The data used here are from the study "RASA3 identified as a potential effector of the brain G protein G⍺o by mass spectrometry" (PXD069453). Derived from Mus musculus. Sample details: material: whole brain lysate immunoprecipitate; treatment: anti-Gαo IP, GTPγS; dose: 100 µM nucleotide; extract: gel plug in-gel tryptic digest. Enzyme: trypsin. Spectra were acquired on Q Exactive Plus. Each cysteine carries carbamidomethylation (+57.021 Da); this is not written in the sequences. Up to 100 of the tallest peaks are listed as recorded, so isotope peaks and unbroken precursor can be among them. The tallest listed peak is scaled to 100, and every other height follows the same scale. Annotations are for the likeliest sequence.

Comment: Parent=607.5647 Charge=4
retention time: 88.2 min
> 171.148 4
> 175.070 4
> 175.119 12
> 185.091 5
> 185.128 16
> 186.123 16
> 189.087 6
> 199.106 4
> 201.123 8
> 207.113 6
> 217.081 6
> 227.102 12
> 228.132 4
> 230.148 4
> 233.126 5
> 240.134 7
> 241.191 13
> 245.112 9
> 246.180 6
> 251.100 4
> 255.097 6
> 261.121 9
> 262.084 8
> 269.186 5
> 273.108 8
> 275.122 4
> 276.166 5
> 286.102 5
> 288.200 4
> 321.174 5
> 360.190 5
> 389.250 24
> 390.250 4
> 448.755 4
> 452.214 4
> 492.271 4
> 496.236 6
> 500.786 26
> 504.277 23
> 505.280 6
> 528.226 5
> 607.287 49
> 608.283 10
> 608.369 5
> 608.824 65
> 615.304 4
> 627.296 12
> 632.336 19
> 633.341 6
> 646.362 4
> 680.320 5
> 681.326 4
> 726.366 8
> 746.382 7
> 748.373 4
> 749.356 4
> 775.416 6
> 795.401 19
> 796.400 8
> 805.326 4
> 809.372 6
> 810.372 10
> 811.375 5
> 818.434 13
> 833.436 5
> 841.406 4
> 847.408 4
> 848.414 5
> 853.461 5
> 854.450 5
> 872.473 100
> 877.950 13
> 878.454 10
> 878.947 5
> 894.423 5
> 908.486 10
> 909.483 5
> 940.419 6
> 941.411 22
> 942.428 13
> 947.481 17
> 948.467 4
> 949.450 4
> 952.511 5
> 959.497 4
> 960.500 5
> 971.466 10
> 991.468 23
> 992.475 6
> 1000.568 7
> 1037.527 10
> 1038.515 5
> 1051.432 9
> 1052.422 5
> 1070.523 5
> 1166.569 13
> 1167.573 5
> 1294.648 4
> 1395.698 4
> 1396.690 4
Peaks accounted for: y1 at 175.119; y2 at 276.166; y3 at 389.250; y4 at 504.277; y5 at 632.336; y6 at 795.401; y7 at 908.486; y8 at 1037.527; y9 at 1166.569; y11 at 1395.698; y14²⁺ at 877.950; y19³⁺ at 748.373; b2 at 185.128; y3-H2O²⁺ at 186.123; y5-NH3 at 615.304; PYV internal at 360.190; y3 iso1 at 390.250; y4 iso1 at 505.280; y5 iso1 at 633.341; y6 iso1 at 796.400; y14²⁺ iso1 at 878.454; y7 iso1 at 909.483; y9 iso1 at 1167.573; y11 iso1 at 1396.690
Match: ALSSEGKPYVTKEELYQN(+0.98)LTR (confident)
PTMs: deamidation on N18; Molecular formula: C107H171N27O37; Precursor mass error: -1.3 ppm; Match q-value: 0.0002; Order not fixed by the main ion series: A1-L2, S3-K7, P8-V10, T11-K12